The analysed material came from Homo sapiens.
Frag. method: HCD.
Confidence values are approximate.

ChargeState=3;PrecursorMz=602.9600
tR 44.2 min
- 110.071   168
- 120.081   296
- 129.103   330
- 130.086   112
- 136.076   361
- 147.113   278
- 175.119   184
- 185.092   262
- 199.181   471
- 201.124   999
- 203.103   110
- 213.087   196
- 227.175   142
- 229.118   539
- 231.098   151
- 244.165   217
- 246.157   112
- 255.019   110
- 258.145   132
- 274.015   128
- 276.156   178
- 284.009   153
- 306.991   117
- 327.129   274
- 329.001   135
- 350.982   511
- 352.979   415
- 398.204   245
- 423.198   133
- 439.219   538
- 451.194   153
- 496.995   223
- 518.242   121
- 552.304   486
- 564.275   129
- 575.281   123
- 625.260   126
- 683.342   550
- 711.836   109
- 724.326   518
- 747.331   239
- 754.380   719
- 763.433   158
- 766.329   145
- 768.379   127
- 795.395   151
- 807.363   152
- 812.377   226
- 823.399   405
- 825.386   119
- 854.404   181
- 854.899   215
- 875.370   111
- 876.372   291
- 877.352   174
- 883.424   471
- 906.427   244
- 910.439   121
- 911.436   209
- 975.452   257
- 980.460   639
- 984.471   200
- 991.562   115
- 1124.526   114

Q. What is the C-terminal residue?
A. K, lysine.

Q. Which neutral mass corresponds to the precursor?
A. Taking the proton mass 1.00728 off the m/z and then multiplying by 3 gives 1805.858 Da.

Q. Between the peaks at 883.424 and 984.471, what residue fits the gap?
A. Delta = 101.047; match: threonine (T) (residue mass 101.048).

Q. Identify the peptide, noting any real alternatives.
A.
- VGDLHSDVTEAMLYEK (high)

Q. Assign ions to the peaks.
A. 110.071 [immonium H], 129.103 [a2], 130.086 [y1-NH3], 136.076 [immonium Y], 147.113 [y1], 258.145 [y2-H2O], 276.156 [y2], 423.198 [GDLH internal], 439.219 [y3], 518.242 [b10-H2O²⁺], 552.304 [y4], 683.342 [y5], 711.836 [y12²⁺], 724.326 [b7], 754.380 [y6], 768.379 [y13²⁺], 823.399 [b8], 854.404 [y15²⁺], 854.899 [y15²⁺ isotope], 883.424 [y7], 906.427 [b9-H2O], 984.471 [y8], 1124.526 [b11]

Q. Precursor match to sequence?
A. The m/z should be 602.9575 in theory, so the error is +4.2 ppm.